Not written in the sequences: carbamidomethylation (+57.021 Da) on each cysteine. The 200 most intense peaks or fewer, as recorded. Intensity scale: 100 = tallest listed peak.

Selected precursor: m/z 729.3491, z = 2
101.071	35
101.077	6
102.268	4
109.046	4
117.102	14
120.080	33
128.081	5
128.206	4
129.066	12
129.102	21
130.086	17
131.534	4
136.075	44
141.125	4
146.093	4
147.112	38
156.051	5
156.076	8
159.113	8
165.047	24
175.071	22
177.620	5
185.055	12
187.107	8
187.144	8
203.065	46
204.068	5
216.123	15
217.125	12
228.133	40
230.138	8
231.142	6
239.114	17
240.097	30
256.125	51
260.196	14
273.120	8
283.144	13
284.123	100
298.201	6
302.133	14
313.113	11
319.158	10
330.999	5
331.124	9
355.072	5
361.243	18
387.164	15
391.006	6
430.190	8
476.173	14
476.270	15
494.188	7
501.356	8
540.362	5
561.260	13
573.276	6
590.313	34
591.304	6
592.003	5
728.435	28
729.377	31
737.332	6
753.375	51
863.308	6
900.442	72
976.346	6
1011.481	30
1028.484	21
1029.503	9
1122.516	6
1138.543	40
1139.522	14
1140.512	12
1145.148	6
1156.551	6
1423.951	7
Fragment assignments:
  147.112 y1
  260.196 y2
  361.243 y3
  476.270 y4
  590.313 y5
  753.375 y6
  900.442 y7
  1156.551 y9
  203.065 b2
  302.133 b3
  430.190 b4
  129.102 y1-H2O
  130.086 y1-NH3
  1011.481 y8-NH3
  1138.543 y9-H2O
  1139.522 y9-NH3
  185.055 b2-H2O
  284.123 b3-H2O
  175.071 a2
  159.113 int(SV-CO)
  187.107 int(SV)
  228.133 int(VQ)
  313.113 int(NDT-H2O)
  331.124 int(NDT)
  494.188 int(YNDT)
  101.071 imm. Q
  120.080 imm. F
  136.075 imm. Y
  204.068 b2 13C
Proposed sequence: DSVQQFYNDTIK
Conf.: 99%
Modified residues: none | Formula: C64H96N16O23 | Error: +0.2 ppm | Matched intensity: 60% | Cleavages seen: 10 of 11 | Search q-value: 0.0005 | Measured neutral mass: 1456.684 Da

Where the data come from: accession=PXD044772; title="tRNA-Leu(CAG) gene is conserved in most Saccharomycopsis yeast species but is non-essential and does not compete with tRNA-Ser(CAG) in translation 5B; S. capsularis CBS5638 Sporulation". The material is from Saccharomycopsis capsularis. Cleaved with trypsin. The data come from Q Exactive. Charge deconvolution was applied to those fragments whose charge was readable.